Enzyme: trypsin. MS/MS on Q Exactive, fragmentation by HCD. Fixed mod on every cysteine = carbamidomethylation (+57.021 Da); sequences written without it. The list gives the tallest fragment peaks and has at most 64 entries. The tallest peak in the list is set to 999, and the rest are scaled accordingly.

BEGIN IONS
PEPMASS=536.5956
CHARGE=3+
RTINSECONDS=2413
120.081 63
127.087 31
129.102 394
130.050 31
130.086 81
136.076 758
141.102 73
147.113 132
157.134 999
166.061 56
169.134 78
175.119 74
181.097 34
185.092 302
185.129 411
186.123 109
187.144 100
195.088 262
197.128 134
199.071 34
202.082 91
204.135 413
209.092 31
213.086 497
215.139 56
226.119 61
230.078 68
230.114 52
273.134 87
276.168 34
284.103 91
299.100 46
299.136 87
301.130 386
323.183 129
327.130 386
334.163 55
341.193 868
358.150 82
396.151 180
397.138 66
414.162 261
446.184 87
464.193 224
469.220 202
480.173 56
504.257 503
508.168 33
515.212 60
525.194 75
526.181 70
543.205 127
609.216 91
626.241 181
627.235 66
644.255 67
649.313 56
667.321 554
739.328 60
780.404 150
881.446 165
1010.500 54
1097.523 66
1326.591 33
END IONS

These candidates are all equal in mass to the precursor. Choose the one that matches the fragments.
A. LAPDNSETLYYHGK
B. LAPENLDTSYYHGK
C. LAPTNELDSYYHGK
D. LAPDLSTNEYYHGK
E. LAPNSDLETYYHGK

Best fit: A

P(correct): 99%
Fragment assignments: y1-H2O = 129.102 | y1-NH3 = 130.086 | Y immonium = 136.076 | y1 = 147.113 | a2 = 157.134 | internal PD-CO = 185.092 | b2 = 185.129 | y2-H2O = 186.123 | internal TL-CO = 187.144 | internal HG = 195.088 | internal TL-H2O = 197.128 | internal NS = 202.082 | y2 = 204.135 | internal PD = 213.086 | internal TL = 215.139 | internal DN = 230.078 | internal YH-CO = 273.134 | internal YH = 301.130 | y3-H2O = 323.183 | internal PDN = 327.130 | y5²⁺ = 334.163 | y3 = 341.193 | internal YHG = 358.150 | internal PDNS = 414.162 | internal YYH = 464.193 | y4 = 504.257 | internal PDNSE = 543.205 | internal PDNSET = 644.255 | y5 = 667.321 | y13-NH3²⁺ = 739.328 | y6 = 780.404 | y7 = 881.446 | y8 = 1010.500 | y9 = 1097.523 | y11 = 1326.591